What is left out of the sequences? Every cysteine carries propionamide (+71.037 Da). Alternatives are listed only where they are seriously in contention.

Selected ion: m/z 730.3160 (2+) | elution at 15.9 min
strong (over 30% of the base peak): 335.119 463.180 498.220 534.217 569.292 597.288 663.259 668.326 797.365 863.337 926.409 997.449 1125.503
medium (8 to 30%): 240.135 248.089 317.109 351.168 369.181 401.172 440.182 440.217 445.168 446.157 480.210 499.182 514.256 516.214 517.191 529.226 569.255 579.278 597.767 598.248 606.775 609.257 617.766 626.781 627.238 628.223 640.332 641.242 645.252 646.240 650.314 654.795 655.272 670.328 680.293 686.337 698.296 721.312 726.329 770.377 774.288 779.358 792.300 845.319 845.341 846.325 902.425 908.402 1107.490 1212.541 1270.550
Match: unknown

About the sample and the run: Species of origin: Homo sapiens. Conditions of this sample: material: cerebral cortex; clinical group: chronic traumatic encephalopathy; extract: sarkosyl-insoluble fraction. Peptides were produced with trypsin as the protease. The instrument was timsTOF Pro.